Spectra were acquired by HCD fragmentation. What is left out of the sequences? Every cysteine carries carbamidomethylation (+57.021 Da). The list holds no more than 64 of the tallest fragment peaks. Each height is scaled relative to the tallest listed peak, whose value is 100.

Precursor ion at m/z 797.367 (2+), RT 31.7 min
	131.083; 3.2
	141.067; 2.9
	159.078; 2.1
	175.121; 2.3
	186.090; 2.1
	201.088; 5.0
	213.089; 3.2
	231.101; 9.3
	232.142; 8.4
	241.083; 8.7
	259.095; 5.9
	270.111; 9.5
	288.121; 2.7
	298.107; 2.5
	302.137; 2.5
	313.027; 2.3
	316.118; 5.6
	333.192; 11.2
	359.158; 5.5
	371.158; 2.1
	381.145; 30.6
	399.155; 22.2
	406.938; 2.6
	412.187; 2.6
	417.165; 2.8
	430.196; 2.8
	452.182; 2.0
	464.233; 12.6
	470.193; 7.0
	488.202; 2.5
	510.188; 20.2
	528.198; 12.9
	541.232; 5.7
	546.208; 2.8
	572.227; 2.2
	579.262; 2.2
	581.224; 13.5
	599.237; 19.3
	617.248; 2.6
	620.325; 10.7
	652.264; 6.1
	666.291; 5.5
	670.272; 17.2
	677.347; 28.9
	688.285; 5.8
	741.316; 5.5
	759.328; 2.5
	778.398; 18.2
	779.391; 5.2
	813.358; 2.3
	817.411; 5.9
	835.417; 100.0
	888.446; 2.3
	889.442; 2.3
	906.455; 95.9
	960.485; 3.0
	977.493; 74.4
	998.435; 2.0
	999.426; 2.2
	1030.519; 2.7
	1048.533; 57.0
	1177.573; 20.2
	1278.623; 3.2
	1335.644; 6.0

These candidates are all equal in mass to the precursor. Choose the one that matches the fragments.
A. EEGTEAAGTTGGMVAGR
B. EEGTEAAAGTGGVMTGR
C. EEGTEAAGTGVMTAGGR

B
The counts of b and y ions that match are 14 for A, 21 for B and 14 for C.

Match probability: 99%
Fragment matches:
* 131.08 = internal GT-28
* 141.07 = internal GT-18
* 159.08 = internal GT
* 175.12 = y1
* 201.09 = internal EA
* 231.10 = a2
* 232.14 = y2
* 241.08 = b2-18
* 259.10 = b2
* 288.12 = a3
* 298.11 = b3-18
* 302.14 = internal TEA
* 316.12 = b3
* 333.19 = y3
* 359.16 = internal GTEA
* 399.16 = b4-18
* 417.17 = b4
* 464.23 = y4
* 528.20 = b5-18
* 546.21 = b5
* 599.24 = b6-18
* 617.25 = b6
* 620.33 = y6
* 670.27 = b7-18
* 677.35 = y7
* 688.29 = b7
* 741.32 = b8-18
* 759.33 = b8
* 778.40 = y8
* 817.41 = y9-18
* 835.42 = y9
* 888.45 = y10-18
* 889.44 = y10-18 13C
* 906.46 = y10
* 977.49 = y11
* 1030.52 = y12-18
* 1048.53 = y12
* 1177.57 = y13
* 1278.62 = y14
* 1335.64 = y15